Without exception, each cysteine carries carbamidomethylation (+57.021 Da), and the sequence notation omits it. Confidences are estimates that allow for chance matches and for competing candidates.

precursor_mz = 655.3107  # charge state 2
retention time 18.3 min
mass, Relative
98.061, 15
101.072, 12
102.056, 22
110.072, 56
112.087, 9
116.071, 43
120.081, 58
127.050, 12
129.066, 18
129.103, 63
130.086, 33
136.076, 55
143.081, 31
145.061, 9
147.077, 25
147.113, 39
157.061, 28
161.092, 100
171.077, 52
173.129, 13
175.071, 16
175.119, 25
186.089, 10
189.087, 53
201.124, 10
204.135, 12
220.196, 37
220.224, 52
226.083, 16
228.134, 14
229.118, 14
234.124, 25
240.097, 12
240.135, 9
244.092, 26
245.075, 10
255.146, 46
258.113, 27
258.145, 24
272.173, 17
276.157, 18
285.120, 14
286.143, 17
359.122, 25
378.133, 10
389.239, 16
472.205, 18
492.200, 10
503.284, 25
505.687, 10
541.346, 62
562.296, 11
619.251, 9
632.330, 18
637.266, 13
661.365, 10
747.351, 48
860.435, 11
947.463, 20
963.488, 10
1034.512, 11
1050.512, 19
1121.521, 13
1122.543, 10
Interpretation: TSSSSLDENLEK
Match confidence: confident, 99%
Mods: none; Elemental formula: C52H88N14O25; Monoisotopic mass: 1308.6045 Da; Precursor mass error: +1.8 ppm; Explained intensity: 41%; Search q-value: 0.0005; Protein's organism: Plasmodium falciparum; Order not shown by the fragments: T1-S2
What each peak is: immonium E (102.056), y1-H2O (129.103), y1-NH3 (130.086), y1 (147.113), a2 (161.092), b2-H2O (171.077), b2 (189.087), b3-H2O (258.113), y2-H2O (258.145), y2 (276.157), int(DEN) (359.122), y3 (389.239), int(LDEN) (472.205), y4 (503.284), y5 (632.330), y6 (747.351), y7 (860.435), y8 (947.463), y9 (1034.512), y10 (1121.521)

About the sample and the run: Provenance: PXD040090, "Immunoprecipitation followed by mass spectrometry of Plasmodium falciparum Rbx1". The sample derives from Plasmodium falciparum 3D7. Conditions of this sample: genotype: episomal PfRbx1-myc expression; treatment: Myc-Trap immunoprecipitation; extract: anti-Myc immunoprecipitate eluate. The protease used was trypsin. Fragment spectra were generated by HCD and measured on Q Exactive HF.